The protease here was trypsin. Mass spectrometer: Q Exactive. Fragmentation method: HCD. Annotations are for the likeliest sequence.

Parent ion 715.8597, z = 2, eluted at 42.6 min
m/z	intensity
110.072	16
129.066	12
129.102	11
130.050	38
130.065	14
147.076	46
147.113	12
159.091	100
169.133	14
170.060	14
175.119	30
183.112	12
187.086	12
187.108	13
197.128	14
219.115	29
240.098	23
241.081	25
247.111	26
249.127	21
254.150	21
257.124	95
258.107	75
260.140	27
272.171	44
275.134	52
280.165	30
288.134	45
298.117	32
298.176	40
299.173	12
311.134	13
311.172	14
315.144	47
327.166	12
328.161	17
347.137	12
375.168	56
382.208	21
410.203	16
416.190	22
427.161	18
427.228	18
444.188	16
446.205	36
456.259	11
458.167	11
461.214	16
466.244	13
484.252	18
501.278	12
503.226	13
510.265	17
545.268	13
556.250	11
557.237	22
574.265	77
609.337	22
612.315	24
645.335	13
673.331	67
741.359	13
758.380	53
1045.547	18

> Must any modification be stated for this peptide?
Yes. Reportable: oxidation on M1.

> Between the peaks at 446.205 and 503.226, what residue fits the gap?
For a gap of 57.021, the match is glycine (G), with residue mass 57.021.

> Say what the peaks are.
  147.08 y1
  275.13 y2
  461.21 y3
  758.38 y6
  247.11 b2
  375.17 b3
  446.21 b4
  503.23 b5
  574.27 b6
  673.33 b7
  129.07 y1-H2O
  130.05 y1-NH3
  257.12 y2-H2O
  258.11 y2-NH3
  444.19 y3-NH3
  741.36 y6-NH3
  183.11 b2-CH4SO
  311.17 b3-CH4SO
  382.21 b4-CH4SO
  510.27 b6-CH4SO
  556.25 b6-H2O
  557.24 b6-NH3
  609.34 b7-CH4SO
  219.12 a2
  645.34 a7
  169.13 internal-VP-CO
  197.13 internal-VP
  260.14 internal-TW-CO
  280.17 internal-PVT-H2O
  288.13 internal-TW
  298.18 internal-PVT
  299.17 internal-VQA
  315.14 internal-WQ
  328.16 internal-QAGA
  416.19 internal-TWQ
  484.25 internal-PVTW
  612.32 internal-PVTWQ
  159.09 immonium W

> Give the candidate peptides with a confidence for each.
M(+15.99)VQAGAVPVTWQQ - high, 99%